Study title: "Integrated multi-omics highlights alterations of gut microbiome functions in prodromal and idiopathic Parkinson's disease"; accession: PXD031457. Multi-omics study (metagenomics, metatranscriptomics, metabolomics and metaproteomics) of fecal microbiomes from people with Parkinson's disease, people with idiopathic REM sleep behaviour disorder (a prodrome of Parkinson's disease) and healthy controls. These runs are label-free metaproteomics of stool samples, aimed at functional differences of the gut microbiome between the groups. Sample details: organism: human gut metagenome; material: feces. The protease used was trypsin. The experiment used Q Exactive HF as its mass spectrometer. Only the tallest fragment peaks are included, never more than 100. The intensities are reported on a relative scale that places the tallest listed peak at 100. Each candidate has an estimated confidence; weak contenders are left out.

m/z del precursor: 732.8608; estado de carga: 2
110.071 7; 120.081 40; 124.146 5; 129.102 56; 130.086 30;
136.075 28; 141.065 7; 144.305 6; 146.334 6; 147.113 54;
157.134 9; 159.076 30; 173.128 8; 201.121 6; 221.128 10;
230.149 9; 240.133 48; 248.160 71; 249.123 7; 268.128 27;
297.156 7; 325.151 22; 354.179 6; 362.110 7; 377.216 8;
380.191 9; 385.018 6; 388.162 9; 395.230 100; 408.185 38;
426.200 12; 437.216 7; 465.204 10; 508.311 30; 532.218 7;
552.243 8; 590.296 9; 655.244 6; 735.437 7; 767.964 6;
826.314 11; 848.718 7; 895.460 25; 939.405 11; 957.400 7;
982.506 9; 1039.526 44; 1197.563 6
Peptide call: (-17.03)-QGVGTGSC(+57.02)NLIFTK, 99%
Molecular formula: C63H101N17O21S; Calculated mass: 1463.7079 Da; Precursor error: -0.6 ppm; Bonds covered: 10 of 13; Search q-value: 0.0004
Ion assignments:
  147.113 y1
  248.160 y2
  395.230 y3
  508.311 y4
  735.437 y6
  895.460 y7
  982.506 y8
  1039.526 y9
  268.128 b3
  325.151 b4
  426.200 b5
  957.400 b10
  129.102 y1-H2O
  130.086 y1-NH3
  230.149 y2-H2O
  377.216 y3-H2O
  590.296 y11-H2O 2+
  408.185 b5-H2O
  465.204 b6-H2O
  552.243 b7-H2O
  826.314 b9-H2O
  939.405 b10-H2O
  141.065 a2
  240.133 a3
  297.156 a4
  159.076 int GT
  221.128 int FT-CO
  249.123 int FT
  362.110 int SC(+57.02)N
  388.162 int C(+57.02)NL
  120.081 imm F